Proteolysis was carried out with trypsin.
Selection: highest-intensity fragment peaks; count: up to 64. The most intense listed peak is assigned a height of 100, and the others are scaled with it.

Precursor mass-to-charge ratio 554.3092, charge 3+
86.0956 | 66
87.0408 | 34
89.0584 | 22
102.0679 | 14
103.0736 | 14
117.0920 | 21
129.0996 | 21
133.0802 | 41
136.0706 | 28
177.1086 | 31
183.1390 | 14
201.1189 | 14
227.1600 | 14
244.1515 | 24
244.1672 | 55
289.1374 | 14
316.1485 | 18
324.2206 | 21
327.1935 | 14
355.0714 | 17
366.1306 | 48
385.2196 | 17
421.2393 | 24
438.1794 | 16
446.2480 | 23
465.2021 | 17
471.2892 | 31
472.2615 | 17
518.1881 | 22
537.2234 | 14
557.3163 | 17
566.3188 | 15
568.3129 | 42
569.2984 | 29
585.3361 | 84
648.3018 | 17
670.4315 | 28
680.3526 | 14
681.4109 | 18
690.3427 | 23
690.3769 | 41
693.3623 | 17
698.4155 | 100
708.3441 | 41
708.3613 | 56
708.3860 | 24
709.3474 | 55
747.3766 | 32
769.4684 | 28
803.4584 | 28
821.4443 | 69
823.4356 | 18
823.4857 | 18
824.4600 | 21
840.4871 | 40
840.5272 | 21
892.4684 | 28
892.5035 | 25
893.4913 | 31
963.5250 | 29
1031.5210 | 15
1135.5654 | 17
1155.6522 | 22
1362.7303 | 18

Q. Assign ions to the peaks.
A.
244.1672 y2
708.3613 y6
821.4443 y7
892.4684 y8
963.5250 y9
324.2206 b3
471.2892 b4
585.3361 b5
698.4155 b6
769.4684 b7
840.4871 b8
1155.6522 b11
129.0996 y1-H2O
690.3427 y6-H2O
803.4584 y7-H2O
568.3129 b5-NH3
681.4109 b6-NH3
823.4857 b8-NH3
670.4315 a6
201.1189 IS internal
316.1485 ISD internal
366.1306 SDY internal
465.2021 SDYV internal
86.0956 immonium L/I

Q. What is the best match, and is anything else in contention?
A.
- PLLFNLAAISDYVPK, probability 99%

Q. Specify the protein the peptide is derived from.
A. Bifunctional phosphopantothenoylcysteine decarboxylase/phosphopantothenate--cysteine ligase CoaBC (C2R92_03355, A0A2T6SUJ0, Helicobacter pylori), residues 96 to 110; it is shared, with other genes numbering 1.

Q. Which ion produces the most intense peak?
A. At m/z 698.4155: b6, corresponding to the first 6 residues (PLLFNL), charge 1+.

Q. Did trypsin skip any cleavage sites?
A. No missed sites.

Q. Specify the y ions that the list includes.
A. y2, y6, y7, y8 and y9.